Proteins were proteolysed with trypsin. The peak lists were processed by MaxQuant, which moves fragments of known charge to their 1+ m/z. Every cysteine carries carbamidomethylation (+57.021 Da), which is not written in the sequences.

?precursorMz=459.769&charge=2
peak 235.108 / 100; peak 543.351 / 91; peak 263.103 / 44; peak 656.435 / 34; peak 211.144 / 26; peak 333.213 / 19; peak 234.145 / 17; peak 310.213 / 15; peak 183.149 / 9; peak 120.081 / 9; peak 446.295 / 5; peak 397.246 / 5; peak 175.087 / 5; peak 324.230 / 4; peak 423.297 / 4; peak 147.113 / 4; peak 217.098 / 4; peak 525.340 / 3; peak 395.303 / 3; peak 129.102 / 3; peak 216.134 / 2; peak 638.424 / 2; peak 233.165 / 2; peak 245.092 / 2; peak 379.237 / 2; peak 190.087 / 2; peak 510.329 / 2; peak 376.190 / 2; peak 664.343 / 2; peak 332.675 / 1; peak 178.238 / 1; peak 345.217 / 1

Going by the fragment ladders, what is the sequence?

With a charge of 2+, the precursor at m/z 459.769 amounts to 917.523 Da as a neutral molecule.

For the y series, read from the C-terminus and start from water plus a proton (19.018):
y1 147.113: +128.095 = K
y2 234.145: +87.032 = S
y3 333.213: +99.068 = V
y4 446.295: +113.082 = L/I
y5 543.351: +97.056 = P
y6 656.435: +113.084 = L/I
Subtracting the last y ion from MH+: 262.10 = perhaps D + F, or M + M (order unknown)

We read the b series from the N-terminus, starting from a proton (1.007):
b2 263.103: +262.096 = perhaps D + F, or M + M (order unknown)
b3 376.190: +113.087 = L/I

So far the sequence reads [262.096 Da]LPLVSK, with masses in place of the unread parts. Mass does not tell L from I, so L stands for either.

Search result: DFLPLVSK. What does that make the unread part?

262.096 = DF (calculated 262.095)
Whole peptide: calculated 917.522 Da, measured 917.523.

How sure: 99%
Annotation: 120.081: imm. F, 129.102: y1-H2O, 147.113: y1, 183.149: internal LP-CO, 211.144: internal LP, 216.134: y2-H2O, 234.145: y2, 235.108: a2, 245.092: b2-H2O, 263.103: b2, 310.213: internal PLV, 324.230: internal LPL, 333.213: y3, 376.190: b3, 397.246: internal PLVS, 423.297: internal LPLV, 446.295: y4, 525.340: y5-H2O, 543.351: y5, 638.424: y6-H2O, 656.435: y6